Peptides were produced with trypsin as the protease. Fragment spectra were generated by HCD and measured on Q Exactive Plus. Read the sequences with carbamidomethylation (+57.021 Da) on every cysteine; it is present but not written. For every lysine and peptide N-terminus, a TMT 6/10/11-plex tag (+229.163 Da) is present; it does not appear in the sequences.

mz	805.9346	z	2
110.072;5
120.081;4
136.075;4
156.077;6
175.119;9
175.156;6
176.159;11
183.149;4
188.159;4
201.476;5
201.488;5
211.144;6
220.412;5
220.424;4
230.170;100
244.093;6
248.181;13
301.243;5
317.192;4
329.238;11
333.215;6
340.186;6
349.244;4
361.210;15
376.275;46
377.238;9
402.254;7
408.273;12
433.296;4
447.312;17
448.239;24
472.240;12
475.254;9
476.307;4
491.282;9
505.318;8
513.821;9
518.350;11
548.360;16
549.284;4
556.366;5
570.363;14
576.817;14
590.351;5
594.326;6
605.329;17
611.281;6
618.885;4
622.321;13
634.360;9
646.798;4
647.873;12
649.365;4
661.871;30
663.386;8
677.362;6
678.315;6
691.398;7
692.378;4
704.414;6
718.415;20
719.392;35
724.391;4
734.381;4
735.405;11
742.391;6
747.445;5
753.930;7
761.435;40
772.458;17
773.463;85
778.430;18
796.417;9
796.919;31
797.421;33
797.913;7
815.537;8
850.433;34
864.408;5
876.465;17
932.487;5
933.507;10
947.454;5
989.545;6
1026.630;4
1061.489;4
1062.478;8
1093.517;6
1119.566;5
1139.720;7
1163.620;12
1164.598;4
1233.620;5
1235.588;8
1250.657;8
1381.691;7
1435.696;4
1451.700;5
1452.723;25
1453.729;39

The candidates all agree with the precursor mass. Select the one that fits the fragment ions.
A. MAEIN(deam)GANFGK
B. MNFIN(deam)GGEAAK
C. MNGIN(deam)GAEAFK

Option B: MNFIN(deam)GGEAAK. Count of matched b and y ions: 5 for A, 15 for B and 5 for C.

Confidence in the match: high
Annotated peaks: 120.081 is imm. F, 230.170 is tag ion, 244.093 is int(GGE), 333.215 is a1+, 361.210 is b1+, 376.275 is y1+, 447.312 is y2+, 475.254 is b2+, 518.350 is y3+, 594.326 is a3+, 622.321 is b3+, 704.414 is y5+, 735.405 is b4+, 761.435 is y6+, 797.421 is precursor-NH3++, 850.433 is b5+, 876.465 is y7+, 947.454 is b7-NH3+, 989.545 is y8+, 1093.517 is b8+, 1233.620 is y10-NH3+, 1235.588 is b10+, 1250.657 is y10+